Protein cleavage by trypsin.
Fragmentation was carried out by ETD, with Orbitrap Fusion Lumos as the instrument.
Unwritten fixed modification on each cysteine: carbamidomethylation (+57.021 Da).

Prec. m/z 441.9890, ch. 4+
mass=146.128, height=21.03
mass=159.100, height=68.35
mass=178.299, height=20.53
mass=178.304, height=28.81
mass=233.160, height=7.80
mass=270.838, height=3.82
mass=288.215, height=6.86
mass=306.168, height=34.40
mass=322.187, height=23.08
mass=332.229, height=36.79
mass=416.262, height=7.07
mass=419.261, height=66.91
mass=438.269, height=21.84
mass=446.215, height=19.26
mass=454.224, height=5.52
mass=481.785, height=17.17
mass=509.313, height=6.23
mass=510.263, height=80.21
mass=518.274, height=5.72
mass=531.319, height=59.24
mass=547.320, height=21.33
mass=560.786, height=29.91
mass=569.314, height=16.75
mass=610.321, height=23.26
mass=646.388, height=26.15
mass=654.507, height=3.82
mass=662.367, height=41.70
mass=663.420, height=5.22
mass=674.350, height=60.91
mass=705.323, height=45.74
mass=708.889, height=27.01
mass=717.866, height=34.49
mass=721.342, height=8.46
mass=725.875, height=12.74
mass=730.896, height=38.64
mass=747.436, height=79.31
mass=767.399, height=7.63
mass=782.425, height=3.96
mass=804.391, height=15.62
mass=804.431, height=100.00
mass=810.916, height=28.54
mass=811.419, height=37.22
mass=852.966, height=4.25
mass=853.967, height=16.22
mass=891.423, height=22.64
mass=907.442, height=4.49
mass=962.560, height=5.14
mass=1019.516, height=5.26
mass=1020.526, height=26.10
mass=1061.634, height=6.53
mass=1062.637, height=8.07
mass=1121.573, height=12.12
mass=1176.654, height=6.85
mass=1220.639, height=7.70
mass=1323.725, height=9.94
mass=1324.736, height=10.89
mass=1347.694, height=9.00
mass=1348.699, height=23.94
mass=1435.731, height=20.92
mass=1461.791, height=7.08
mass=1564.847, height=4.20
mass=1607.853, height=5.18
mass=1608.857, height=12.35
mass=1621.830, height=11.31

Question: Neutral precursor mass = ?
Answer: 1763.927 Da = 4 × (m/z − 1.00728).

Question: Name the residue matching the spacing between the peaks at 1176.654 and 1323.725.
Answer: Between the peaks lies a gap of 147.071, matching phenylalanine (F), for which the residue mass is 147.068.

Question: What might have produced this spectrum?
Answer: KSVSQVTKSVDFHFR
Confidence in the match: firm, 99%
Also possible: n/a

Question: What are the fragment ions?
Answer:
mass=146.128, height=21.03 [c1+]
mass=159.100, height=68.35 [z1+]
mass=178.299, height=20.53 [?]
mass=178.304, height=28.81 [?]
mass=233.160, height=7.80 [c2+]
mass=270.838, height=3.82 [?]
mass=288.215, height=6.86 [?]
mass=306.168, height=34.40 [z2+]
mass=322.187, height=23.08 [y2+]
mass=332.229, height=36.79 [c3+]
mass=416.262, height=7.07 [?]
mass=419.261, height=66.91 [c4+]
mass=438.269, height=21.84 [c8++]
mass=446.215, height=19.26 [z7++]
mass=454.224, height=5.52 [?]
mass=481.785, height=17.17 [c9++]
mass=509.313, height=6.23 [?]
mass=510.263, height=80.21 [z8++]
mass=518.274, height=5.72 [?]
mass=531.319, height=59.24 [c10++]
mass=547.320, height=21.33 [c5+]
mass=560.786, height=29.91 [z9++]
mass=569.314, height=16.75 [?]
mass=610.321, height=23.26 [z10++]
mass=646.388, height=26.15 [c6+]
mass=654.507, height=3.82 [?]
mass=662.367, height=41.70 [c12++]
mass=663.420, height=5.22 [?]
mass=674.350, height=60.91 [z11++]
mass=705.323, height=45.74 [z5+]
mass=708.889, height=27.01 [?]
mass=717.866, height=34.49 [z12++]
mass=721.342, height=8.46 [y5+]
mass=725.875, height=12.74 [?]
mass=730.896, height=38.64 [c13++]
mass=747.436, height=79.31 [c7+]
mass=767.399, height=7.63 [z13++]
mass=782.425, height=3.96 [?]
mass=804.391, height=15.62 [z6+]
mass=804.431, height=100.00 [c14++]
mass=810.916, height=28.54 [z14++]
mass=811.419, height=37.22 [z14++ M+1]
mass=852.966, height=4.25 [?]
mass=853.967, height=16.22 [?]
mass=891.423, height=22.64 [z7+]
mass=907.442, height=4.49 [y7+]
mass=962.560, height=5.14 [c9+]
mass=1019.516, height=5.26 [z8+]
mass=1020.526, height=26.10 [z8+H+]
mass=1061.634, height=6.53 [c10+]
mass=1062.637, height=8.07 [c10+ M+1]
mass=1121.573, height=12.12 [z9+H+]
mass=1176.654, height=6.85 [c11+]
mass=1220.639, height=7.70 [z10+H+]
mass=1323.725, height=9.94 [c12+]
mass=1324.736, height=10.89 [c12+ M+1]
mass=1347.694, height=9.00 [z11+]
mass=1348.699, height=23.94 [z11+H+]
mass=1435.731, height=20.92 [z12+H+]
mass=1461.791, height=7.08 [?]
mass=1564.847, height=4.20 [?]
mass=1607.853, height=5.18 [c14+]
mass=1608.857, height=12.35 [?]
mass=1621.830, height=11.31 [z14+H+]